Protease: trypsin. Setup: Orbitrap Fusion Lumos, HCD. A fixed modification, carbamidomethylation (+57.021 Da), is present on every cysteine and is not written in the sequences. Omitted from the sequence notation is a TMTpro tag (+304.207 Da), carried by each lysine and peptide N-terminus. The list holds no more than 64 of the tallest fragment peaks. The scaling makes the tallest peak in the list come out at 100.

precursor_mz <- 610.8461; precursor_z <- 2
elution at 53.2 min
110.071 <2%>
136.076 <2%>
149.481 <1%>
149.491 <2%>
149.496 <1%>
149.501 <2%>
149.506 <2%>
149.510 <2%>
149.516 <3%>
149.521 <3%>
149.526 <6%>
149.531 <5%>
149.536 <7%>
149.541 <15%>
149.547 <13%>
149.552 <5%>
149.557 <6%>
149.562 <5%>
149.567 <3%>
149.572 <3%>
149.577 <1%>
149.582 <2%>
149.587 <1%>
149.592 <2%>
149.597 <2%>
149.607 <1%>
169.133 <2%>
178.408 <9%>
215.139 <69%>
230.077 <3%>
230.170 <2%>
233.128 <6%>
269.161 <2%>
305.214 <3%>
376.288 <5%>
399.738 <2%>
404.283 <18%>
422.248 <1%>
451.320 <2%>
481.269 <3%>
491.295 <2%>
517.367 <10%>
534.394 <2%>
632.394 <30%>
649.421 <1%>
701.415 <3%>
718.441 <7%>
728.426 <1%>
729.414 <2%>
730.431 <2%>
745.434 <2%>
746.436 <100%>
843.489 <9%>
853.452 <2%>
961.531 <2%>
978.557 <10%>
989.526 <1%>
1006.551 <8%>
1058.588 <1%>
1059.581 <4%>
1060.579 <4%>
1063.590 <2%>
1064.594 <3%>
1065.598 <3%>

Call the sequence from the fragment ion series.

Precursor: m/z 610.8461; charge: 2+; neutral mass: 1219.678 Da.

For the b series, read from the N-terminus and start from a proton (1.007):
b1 404.283: +403.276 = V with the terminal +304.21
b2 517.367: +113.084 = L/I
b3 632.394: +115.027 = D
b4 746.436: +114.042 = N
b5 843.489: +97.053 = P
b6 1006.551: +163.062 = Y
Remaining mass between the last b ion and MH+ - H2O: 196.12 = perhaps P + V (order unknown)

Together the steps give VLDNPY(196.12 Da), with each open stretch written as its mass. Leu and Ile weigh the same, so both are written L.

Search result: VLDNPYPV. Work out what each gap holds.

PV accounts for the 196.12 gap (calc. 196.121).
Whole peptide: calculated 1219.677 Da, measured 1219.678.

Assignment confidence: 0.99
Fragment assignments:
* 136.08 = imm(Y)
* 215.14 = y2+
* 230.08 = internal-DN
* 305.21 = cleaved tag
* 376.29 = a1+
* 404.28 = b1+
* 517.37 = b2+
* 632.39 = b3+
* 718.44 = a4+
* 728.43 = b4-H2O+
* 729.41 = b4-NH3+
* 746.44 = b4+
* 843.49 = b5+
* 978.56 = a6+
* 989.53 = b6-NH3+
* 1006.55 = b6+